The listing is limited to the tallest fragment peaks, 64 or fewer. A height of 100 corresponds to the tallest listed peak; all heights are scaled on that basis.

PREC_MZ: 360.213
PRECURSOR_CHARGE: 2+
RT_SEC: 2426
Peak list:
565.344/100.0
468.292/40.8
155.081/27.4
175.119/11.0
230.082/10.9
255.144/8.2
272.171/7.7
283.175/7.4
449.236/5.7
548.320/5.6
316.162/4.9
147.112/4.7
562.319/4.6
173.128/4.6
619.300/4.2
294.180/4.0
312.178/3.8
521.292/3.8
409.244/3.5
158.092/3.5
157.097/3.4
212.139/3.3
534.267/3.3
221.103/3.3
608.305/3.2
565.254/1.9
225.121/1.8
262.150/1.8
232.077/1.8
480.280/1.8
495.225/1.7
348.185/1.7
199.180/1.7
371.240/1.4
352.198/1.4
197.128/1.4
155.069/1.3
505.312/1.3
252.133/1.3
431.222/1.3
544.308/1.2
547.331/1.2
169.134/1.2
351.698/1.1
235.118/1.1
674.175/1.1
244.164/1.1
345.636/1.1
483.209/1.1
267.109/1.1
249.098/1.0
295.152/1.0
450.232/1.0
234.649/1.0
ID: GPPPVPR - 98%
Chemical formula: C33H54N10O8
Monoisotopic mass: 718.4126 Da
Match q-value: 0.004
Precursor neutral mass: 718.411 Da
Annotated peaks: y1 175.119, y2 272.171, y3 371.240, y4 468.292, y4²⁺ 234.649, y5 565.344, y5²⁺ 283.175, b2 155.081, b3 252.133, y1-NH3 158.092, y2-NH3 255.144, y5-NH3 548.320, precursor-NH3²⁺ 351.698, int PV-CO 169.134, int PV 197.128, int PPV 294.180

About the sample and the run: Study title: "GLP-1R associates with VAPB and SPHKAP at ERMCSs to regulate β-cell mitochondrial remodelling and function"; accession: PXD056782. Organism(s): Rattus norvegicus. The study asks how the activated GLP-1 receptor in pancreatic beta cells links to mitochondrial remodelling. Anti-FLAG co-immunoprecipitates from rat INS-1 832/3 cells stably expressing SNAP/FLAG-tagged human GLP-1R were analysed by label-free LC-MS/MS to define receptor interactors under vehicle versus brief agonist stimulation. Digest: trypsin. MS/MS on Q Exactive, fragmentation by HCD.